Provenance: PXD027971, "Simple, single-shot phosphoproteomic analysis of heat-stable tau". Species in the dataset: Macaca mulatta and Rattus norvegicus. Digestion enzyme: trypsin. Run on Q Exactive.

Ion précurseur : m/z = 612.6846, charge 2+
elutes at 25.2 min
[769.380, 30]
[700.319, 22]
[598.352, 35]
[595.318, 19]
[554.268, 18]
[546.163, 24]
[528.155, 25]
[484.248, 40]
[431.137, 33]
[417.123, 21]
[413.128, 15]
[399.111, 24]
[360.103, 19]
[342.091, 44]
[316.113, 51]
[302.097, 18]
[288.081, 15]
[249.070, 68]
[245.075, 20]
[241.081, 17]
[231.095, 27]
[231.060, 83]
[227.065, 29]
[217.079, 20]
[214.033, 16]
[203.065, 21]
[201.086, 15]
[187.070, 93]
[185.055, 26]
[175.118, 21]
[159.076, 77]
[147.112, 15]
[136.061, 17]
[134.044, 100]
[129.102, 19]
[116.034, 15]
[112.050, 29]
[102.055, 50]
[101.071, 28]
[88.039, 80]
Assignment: DAEDDGEEDDD, confident, 99%
PTMs: none
Formula: C44H61N11O30
Theoretical neutral mass: 1223.3586 Da
Precursor error: -3.2 ppm
Backbone bonds with an ion: 6 of 10
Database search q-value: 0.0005
Source protein: Acidic leucine-rich nuclear phosphoprotein 32 family member E (Anp32e, Q5XIE0)
Location: 248-258
Taxon: Rattus norvegicus
Measured neutral mass: 1223.355 Da
Residues the ladder does not order: D1-A2, G6-D9
Marked peaks: y1 (134.044), y2 (249.070), b2 (187.070), b3 (316.113), b4 (431.137), b5 (546.163), y1-H2O (116.034), y2-H2O (231.060), b4-H2O (413.128), b5-H2O (528.155), a1 (88.039), a2 (159.076), int. AE (201.086), int. ED-CO (217.079), int. ED-H2O (227.065), int. ED (245.075), int. DDG (288.081), int. DGE (302.097), int. EDD-H2O (342.091), int. EDD (360.103), int. EDDG (417.123), Imm-E (102.055)